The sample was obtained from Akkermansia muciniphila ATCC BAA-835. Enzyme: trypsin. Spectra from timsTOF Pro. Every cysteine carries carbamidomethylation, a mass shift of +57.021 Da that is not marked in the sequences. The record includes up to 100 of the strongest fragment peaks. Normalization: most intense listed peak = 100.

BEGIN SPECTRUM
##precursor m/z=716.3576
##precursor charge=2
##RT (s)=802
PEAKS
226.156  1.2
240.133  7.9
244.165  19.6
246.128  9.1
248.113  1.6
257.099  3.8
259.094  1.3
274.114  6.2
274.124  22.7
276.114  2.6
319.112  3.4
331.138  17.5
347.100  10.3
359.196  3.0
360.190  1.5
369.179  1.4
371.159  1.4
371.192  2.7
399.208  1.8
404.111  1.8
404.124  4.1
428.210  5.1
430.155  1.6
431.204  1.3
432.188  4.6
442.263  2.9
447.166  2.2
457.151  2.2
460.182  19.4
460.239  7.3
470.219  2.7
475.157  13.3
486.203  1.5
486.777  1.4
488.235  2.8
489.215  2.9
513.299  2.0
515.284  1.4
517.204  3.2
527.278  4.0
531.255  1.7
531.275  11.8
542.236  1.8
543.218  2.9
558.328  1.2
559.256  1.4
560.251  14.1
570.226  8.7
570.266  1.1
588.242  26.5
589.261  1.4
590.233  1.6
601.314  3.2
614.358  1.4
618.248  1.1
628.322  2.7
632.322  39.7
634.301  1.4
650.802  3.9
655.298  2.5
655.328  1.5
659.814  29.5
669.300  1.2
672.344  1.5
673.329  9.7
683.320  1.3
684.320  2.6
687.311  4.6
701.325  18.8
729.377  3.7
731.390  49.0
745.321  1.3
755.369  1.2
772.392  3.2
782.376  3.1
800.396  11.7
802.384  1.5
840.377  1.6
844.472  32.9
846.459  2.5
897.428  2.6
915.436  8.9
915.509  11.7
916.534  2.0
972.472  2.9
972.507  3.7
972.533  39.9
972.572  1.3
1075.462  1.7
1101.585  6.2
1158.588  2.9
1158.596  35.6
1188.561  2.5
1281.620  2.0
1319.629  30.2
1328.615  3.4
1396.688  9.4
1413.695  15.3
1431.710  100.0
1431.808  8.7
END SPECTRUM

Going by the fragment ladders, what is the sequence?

The precursor sits at m/z 716.3576 with charge 2+, so the neutral mass is 1430.701 Da.

Start at 19.018 (water plus a proton) and follow the y series from the C-terminus:
y2 244.165: +225.147 = perhaps K + P (order unknown)
y3 359.196: +115.031 = D
y4 460.239: +101.043 = T
y5 531.275: +71.036 = A
y6 632.322: +101.047 = T
y7 731.390: +99.068 = V
y8 844.472: +113.082 = L/I
y9 915.509: +71.037 = A
y10 972.533: +57.024 = G
y11 1101.585: +129.052 = E
y12 1158.596: +57.011 = G
Taking the last y ion from MH+ leaves 273.11 = perhaps C(+57.02) + L/I, or S + W (order unknown)

b series from the N-terminal end, starting value H+ (1.007):
b2 274.124: +273.117 = perhaps C(+57.02) + L/I, or S + W (order unknown)
b3 331.138: +57.014 = G
b4 460.182: +129.044 = E
b5 517.204: +57.022 = G
b6 588.242: +71.038 = A
b7 701.325: +113.083 = L/I
b8 800.396: +99.071 = V
b10 972.472: +172.076 = perhaps A + T (order unknown)
b12 1188.561: +216.089 = perhaps D + T, or E + S (order unknown)
MH+ minus water minus the last b ion: 225.14 = perhaps K + P (order unknown)

Partial sequence: [gap 273.117]GEGALVTATD[gap 225.147]. Read L as L or I.

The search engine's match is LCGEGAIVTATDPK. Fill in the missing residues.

273.117 = LC[Carbamidomethyl] (calculated 273.115)
225.147 = PK (calculated 225.148)
Its calculated mass is 1430.708 Da, and the precursor gives 1430.701.

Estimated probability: 0.99
Matched peaks: 1431.710: prec; 731.390: y(7); 972.533: y(10); 632.322: y(6); 1158.596: y(12); 844.472: y(8); 659.814: y(13)²⁺; 588.242: b(6); 274.124: b(2); 244.165: y(2); 460.182: b(4); 701.325: b(7); 331.138: b(3); 560.251: a(6); 531.275: y(5); 800.396: b(8); 915.509: y(9); 347.100: int. CGE; 673.329: a(7); 246.128: a(2); 570.226: b(6)-H2O; 460.239: y(4); 1101.585: y(11); 432.188: a(4); 404.124: int. CGEG; 650.802: y(13)-H2O²⁺; 517.204: b(5); 782.376: b(8)-H2O; 359.196: y(3); 972.472: b(10); 371.192: int. EGAI; 1188.561: b(12); 683.320: b(7)-H2O; 226.156: y(2)-H2O